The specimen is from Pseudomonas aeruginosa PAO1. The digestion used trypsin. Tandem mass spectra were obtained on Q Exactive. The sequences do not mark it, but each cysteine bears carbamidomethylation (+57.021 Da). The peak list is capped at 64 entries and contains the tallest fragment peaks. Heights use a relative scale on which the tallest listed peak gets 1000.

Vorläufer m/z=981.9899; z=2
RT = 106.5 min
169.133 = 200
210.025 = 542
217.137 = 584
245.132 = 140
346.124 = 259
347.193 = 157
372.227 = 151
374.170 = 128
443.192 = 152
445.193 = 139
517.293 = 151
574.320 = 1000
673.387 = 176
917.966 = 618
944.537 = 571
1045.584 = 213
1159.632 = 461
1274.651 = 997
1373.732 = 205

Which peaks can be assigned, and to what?
347.193 = y3 | 517.293 = y5 | 574.320 = y6 | 673.387 = y7 | 944.537 = y10 | 1045.584 = y11 | 1159.632 = y12 | 1274.651 = y13 | 1373.732 = y14 | 245.132 = b2 | 443.192 = b4-H2O | 217.137 = a2 | 346.124 = internal SEE | 445.193 = internal SEEV

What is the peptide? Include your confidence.
LMSEEVDNTSALVGGLAEK - very strong

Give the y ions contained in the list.
y3, y5, y6, y7, y10, y11, y12, y13 and y14.

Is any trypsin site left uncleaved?
The peptide contains none.

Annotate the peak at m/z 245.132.
m/z 245.132, ion b2, the first 2 residues (LM), charge 1+.

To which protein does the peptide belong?
Probable chemotaxis transducer (PA1608, Q9I3B3), residues 349 to 367.